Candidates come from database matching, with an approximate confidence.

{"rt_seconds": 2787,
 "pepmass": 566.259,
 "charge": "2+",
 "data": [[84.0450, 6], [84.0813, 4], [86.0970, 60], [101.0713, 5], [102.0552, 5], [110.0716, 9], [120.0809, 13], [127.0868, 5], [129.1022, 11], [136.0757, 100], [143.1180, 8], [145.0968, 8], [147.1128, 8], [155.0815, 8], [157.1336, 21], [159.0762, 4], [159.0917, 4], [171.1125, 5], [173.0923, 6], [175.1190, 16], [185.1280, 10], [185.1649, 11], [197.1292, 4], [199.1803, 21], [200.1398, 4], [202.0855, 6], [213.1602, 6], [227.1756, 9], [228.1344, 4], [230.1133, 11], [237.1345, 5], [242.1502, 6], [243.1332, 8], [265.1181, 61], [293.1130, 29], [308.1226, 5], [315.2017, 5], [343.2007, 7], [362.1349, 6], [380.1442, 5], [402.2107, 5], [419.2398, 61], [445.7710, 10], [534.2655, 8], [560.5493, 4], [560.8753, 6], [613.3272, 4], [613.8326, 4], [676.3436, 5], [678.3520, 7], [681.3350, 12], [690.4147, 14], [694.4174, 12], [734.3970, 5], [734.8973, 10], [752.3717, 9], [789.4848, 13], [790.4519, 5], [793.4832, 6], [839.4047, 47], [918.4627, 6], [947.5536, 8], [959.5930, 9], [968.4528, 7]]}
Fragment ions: 175.1190 is y1 +R, 419.2398 is y3 +PF, 534.2655 is y4 +D, 681.3350 is y5 +F, 752.3717 is y6 +A, 839.4047 is y7 +S, 968.4528 is y8 +E, 293.1130 is b2 +YE, 380.1442 is b3 +S, 402.2107 is y3-NH3, 362.1349 is b3-H2O, 265.1181 is a2, 159.0762 is internal SA, 84.0450 is E-H2O immonium, 102.0552 is E immonium, 120.0809 is F immonium, 136.0757 is Y immonium
Assignment: YESAFDPFR 0.99
Mods: none; Bonds covered: 7 of 8; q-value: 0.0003; Species: Psylliodes chrysocephalus; Precursor neutral mass: 1130.503 Da

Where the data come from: The sample derives from Psylliodes chrysocephalus. Experimental condition: material: whole body, adult females (pool of 4). The protein sample was treated with trypsin for digestion. Setup: Q Exactive, HCD.